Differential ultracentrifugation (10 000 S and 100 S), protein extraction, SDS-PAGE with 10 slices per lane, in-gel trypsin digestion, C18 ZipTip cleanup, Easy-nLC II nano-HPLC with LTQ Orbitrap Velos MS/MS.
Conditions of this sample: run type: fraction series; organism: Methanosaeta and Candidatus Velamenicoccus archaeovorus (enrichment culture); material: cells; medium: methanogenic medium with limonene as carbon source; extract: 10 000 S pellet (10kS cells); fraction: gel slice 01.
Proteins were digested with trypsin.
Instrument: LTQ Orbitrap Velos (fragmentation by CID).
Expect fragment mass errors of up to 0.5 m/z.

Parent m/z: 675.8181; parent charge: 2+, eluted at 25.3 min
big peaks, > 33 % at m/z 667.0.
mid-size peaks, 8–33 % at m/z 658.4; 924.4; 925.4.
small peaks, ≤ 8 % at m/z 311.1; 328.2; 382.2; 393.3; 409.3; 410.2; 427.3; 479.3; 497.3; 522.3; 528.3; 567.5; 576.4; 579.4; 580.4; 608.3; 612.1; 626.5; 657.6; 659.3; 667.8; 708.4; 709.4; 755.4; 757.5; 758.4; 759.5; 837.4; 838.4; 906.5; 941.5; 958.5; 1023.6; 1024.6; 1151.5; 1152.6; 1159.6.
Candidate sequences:
1. QAQVSEEGEFAR (prob. 0.99)
Modifications: none
Elemental formula: C56H87N17O22
Calculated mass: 1349.6212 Da
Precursor error: +0.4 ppm
Bond coverage: 8 of 11
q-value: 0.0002
Order taken from the database: Q1-A2, F10-R12
Assigned peaks: 311.1 -> b3-NH3; 393.3 -> y3; 409.3 -> b4-H2O; 410.2 -> b4-NH3; 427.3 -> b4; 497.3 -> b5-NH3; 522.3 -> y4; 576.4 -> y10(2+); 579.4 -> y5; 580.4 -> y5 13C; 667.0 -> precursor-H2O(2+); 708.4 -> y6; 709.4 -> y6 13C; 755.4 -> b7-NH3; 837.4 -> y7; 838.4 -> y7 13C; 906.5 -> y8-H2O; 924.4 -> y8; 925.4 -> y8 13C; 1023.6 -> y9; 1024.6 -> y9 13C; 1151.5 -> y10; 1152.6 -> y10 13C